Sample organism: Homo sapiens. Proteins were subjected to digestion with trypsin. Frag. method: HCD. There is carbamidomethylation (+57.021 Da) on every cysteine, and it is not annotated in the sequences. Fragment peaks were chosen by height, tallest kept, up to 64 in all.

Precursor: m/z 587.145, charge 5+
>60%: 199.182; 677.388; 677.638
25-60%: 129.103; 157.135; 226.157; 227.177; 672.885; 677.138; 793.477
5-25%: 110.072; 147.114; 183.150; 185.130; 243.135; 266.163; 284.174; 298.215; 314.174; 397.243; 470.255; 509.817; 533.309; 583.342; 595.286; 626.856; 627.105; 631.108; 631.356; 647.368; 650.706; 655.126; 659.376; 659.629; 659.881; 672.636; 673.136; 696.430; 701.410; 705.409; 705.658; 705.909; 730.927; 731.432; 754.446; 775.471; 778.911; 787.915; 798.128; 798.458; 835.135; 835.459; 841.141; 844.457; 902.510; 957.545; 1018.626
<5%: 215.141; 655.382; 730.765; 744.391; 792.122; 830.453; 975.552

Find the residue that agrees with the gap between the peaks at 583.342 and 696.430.
Spacing 113.088 -> leucine or isoleucine (L/I), residue mass 113.084.

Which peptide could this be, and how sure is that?
LIALEMAKIHTIHANGSLPKPILWHK
Confidence: 99%

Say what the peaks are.
immonium H (110.072), y(1)-H2O (129.103), y(1) (147.114), a(2) (199.182), b(2) (227.177), y(2)-H2O (266.163), y(2) (284.174), b(3) (298.215), internal ALE (314.174), y(6)^2 (397.243), y(3) (470.255), y(8)^2 (509.817), y(14)^3 (533.309), y(4) (583.342), internal PILWH (647.368), y(5) (696.430), y(19)^3 (730.765), y(13)^2 (730.927), y(20)^3 (754.446), y(6) (793.477), y(21)^3 (798.128), y(21)^3 iso1 (798.458), y(22)^3 (841.141), y(24)^3 (902.510), b(18)^2 (957.545), y(8) (1018.626)

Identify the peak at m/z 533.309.
Peak at m/z 533.309, assigned y(14)^3: the last 14 residues (HANGSLPKPILWHK), charge 3+.

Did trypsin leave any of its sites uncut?
After K8; 1 in total.